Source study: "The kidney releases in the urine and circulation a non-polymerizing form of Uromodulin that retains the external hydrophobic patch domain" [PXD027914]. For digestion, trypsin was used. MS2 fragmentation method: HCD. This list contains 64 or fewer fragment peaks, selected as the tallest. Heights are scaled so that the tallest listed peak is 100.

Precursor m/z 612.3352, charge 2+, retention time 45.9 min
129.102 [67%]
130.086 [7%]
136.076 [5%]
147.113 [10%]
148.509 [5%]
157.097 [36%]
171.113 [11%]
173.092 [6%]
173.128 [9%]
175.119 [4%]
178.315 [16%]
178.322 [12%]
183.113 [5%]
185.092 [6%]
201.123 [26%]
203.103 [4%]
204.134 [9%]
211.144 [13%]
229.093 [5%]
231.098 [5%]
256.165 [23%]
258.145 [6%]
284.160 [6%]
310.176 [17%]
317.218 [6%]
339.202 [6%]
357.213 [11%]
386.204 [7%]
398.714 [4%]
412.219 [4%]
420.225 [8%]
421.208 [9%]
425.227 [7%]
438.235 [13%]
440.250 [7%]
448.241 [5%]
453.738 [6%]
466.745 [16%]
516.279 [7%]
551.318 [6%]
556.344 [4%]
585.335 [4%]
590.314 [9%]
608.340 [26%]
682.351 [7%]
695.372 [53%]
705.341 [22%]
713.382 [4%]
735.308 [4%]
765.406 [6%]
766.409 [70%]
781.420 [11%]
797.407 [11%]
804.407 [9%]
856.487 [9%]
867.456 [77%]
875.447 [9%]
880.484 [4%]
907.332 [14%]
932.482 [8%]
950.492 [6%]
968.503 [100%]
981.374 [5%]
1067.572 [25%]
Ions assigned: 147.113: y1 | 310.176: y2 | 438.235: y3 | 551.318: y4 | 608.340: y5 | 695.372: y6 | 766.409: y7 | 867.456: y8 | 968.503: y9 | 1067.572: y10 | 157.097: b2 | 256.165: b3 | 357.213: b4 | 130.086: y1-NH3 | 420.225: y3-H2O | 421.208: y3-NH3 | 425.227: y8-H2O(2+) | 950.492: y9-H2O | 339.202: b4-H2O | 440.250: b5-H2O | 129.102: a2 | 171.113: int GL | 173.092: int TA | 173.128: int VT-CO | 183.113: int VT-H2O | 185.092: int TT-H2O | 201.123: int VT | 203.103: int TT | 258.145: int SGL | 386.204: int SGLQ | 136.076: immonium Y
Best match: GVVTTASGLQYK (prob. 99%)
Molecular formula: C54H90N14O18
Precursor mass error: +0.1 ppm
Explained intensity: 71%
Bonds covered: 10 of 11
Order taken from the database: G1-V2